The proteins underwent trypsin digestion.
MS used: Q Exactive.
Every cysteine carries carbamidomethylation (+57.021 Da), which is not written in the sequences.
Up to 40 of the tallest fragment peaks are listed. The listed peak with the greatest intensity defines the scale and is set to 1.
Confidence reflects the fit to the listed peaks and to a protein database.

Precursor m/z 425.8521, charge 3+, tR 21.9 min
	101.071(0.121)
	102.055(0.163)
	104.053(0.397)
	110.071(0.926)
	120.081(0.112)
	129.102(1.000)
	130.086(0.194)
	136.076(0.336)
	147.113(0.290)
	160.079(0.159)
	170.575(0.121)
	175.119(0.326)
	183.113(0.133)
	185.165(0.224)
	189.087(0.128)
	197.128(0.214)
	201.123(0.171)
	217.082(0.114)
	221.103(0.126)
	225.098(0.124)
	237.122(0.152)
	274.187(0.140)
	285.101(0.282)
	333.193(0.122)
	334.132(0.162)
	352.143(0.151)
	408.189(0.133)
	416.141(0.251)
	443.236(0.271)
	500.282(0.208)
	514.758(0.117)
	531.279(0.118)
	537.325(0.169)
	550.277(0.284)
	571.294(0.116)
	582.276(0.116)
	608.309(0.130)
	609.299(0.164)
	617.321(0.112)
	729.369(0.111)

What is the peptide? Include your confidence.
HM(+15.99)MMASTHWK
How sure: 95%

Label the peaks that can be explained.
ion	m/z
immonium M	104.053
immonium H	110.071
y1-18	129.102
y1-17	130.086
y1	147.113
b2-64	221.103
b2	285.101
y2	333.193
b3-64	352.143
b3	416.141
y4	571.294
y6	729.369

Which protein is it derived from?
Succinate dehydrogenase [ubiquinone] cytochrome b small subunit (MEDL_55971, A0A8S3UMG8), residues 67 to 76.

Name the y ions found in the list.
y1, y2, y4 and y6.

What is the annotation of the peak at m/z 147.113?
The ion at m/z 147.113 is y1, corresponding to the last residue (K), charge 1+.

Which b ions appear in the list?
b2 and b3.